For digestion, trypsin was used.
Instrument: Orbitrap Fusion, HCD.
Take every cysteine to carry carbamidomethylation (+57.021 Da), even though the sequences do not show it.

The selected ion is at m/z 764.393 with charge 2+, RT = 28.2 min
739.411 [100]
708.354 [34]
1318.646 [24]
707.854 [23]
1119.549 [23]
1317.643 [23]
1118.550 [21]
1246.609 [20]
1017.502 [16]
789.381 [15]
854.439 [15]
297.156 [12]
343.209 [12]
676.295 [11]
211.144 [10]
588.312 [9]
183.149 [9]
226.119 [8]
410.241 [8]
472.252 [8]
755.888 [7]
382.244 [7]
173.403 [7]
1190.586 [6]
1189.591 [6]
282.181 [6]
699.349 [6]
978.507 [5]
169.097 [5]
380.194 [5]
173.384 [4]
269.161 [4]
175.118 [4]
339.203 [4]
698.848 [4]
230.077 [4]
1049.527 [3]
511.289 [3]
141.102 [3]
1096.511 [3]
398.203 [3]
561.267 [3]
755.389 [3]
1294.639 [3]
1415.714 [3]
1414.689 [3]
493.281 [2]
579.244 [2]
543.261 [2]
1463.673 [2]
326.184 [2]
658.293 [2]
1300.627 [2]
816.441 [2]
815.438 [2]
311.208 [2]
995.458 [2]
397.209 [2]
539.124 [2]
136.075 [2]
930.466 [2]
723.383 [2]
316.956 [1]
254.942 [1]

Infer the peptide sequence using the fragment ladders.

The 2+ precursor ion, m/z 764.393, has neutral mass 1526.771 Da.

y fragments, read from the C-terminus, starting with one water and one proton (19.018):
y1 175.118: +156.100 = R
y3 343.209: +168.091 = a gap, perhaps A + P
y4 472.252: +129.043 = E
y ion 739.411: +267.159 = an unread stretch
y ion 854.439: +115.028 = D
y ion 1017.502: +163.063 = Y
y ion 1118.550: +101.048 = T
y ion 1189.591: +71.041 = A
y ion 1246.609: +57.018 = G
y ion 1317.643: +71.034 = A
y ion 1414.689: +97.046 = P
The whole peptide (MH+) lies 113.09 above the last y ion, matching L/I

b ladder, starting at 1.007 for a proton, read from the N-terminus:
b2 211.144: +210.137 = a gap, perhaps L/I + P
b3 282.181: +71.037 = A
b4 339.203: +57.022 = G
b5 410.241: +71.038 = A
b6 511.289: +101.048 = T
b8 789.381: +278.092 = a gap, perhaps D + Y, or F + M, or M + M(+15.99)

Partial sequence: LPAGATYD<gap 267.159>E<gap 168.091>R. Each L may be isoleucine.

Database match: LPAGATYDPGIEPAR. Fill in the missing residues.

PGI weighs 267.158, for the gap of 267.159.
PA weighs 168.090, for the gap of 168.091.
The peptide's calculated mass is 1526.773 Da.

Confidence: 0.99
Matched peaks: y7 at 739.411 | y14^2 M+1 at 708.354 | y13 M+1 at 1318.646 | y14^2 at 707.854 | y10 M+1 at 1119.549 | y13 at 1317.643 | y10 at 1118.550 | y12 at 1246.609 | y9 at 1017.502 | b8 at 789.381 | y8 at 854.439 | int PAGA at 297.156 | y3 at 343.209 | b2 at 211.144 | a2 at 183.149 | int PAG at 226.119 | b5 at 410.241 | y4 at 472.252 | p-17^2 at 755.888 | a5 at 382.244 | y11 M+1 at 1190.586 | y11 at 1189.591 | b3 at 282.181 | y14-18^2 M+1 at 699.349 | int PA at 169.097 | y1 at 175.118 | b4 at 339.203 | y14-18^2 at 698.848 | b6 at 511.289 | int PA-28 at 141.102 | int PAGAT at 398.203 | int PAGATY at 561.267 | p-18^2 at 755.389 | y14 at 1414.689 | b6-18 at 493.281 | y3-17 at 326.184 | y13-17 at 1300.627 | a4 at 311.208 | int PGIE at 397.209 | Imm-Y at 136.075